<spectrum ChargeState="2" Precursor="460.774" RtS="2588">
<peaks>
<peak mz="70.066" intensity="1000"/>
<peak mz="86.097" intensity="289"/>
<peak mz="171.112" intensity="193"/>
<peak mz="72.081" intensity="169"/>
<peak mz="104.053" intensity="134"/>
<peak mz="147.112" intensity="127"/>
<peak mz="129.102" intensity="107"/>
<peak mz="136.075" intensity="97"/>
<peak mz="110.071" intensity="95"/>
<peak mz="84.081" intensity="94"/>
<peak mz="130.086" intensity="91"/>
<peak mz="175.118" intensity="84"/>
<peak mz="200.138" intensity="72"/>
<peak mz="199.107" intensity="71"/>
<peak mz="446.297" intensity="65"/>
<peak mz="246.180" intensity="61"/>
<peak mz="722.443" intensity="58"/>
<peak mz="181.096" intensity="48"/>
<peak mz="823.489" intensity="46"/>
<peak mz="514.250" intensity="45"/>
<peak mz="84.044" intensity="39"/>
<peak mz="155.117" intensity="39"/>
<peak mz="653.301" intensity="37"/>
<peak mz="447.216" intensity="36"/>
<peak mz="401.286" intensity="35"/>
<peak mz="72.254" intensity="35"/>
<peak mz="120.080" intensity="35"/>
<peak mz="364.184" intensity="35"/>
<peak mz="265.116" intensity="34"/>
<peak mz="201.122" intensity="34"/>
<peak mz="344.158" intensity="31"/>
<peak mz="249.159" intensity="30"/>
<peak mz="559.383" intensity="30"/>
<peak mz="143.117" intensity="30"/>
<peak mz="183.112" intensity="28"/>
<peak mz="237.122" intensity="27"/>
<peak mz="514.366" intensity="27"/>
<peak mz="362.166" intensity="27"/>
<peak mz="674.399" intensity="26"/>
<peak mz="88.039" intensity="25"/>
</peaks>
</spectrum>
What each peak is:
147.112 → y1
246.180 → y2
446.297 → y4
559.383 → y5
722.443 → y6
823.489 → y7
199.107 → b2
362.166 → b3
129.102 → y1-H2O
130.086 → y1-NH3
181.096 → b2-H2O
344.158 → b3-H2O
171.112 → a2
183.112 → IS-H2O internal
201.122 → IS internal
237.122 → TY-CO internal
265.116 → TY internal
364.184 → YIS internal
70.066 → Imm-P
72.081 → Imm-V
84.081 → Imm-K-NH3
86.097 → Imm-L/I
136.075 → Imm-Y
Likeliest peptide: PTYISLVK, probability 99%
PTMs: none
Elemental formula: C44H73N9O12
Monoisotopic mass: 919.5379 Da
Intensity explained: 77%
From protein: GYD family protein (NITMOv2_0430, A0A0K2G7B1)
Location: 2-9
Species: Nitrospira moscoviensis
Neutral mass: 919.533 Da

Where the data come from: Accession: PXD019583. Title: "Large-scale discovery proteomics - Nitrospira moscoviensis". The material is from Nitrospira moscoviensis. Digestion enzyme: trypsin. MS used: Q Exactive.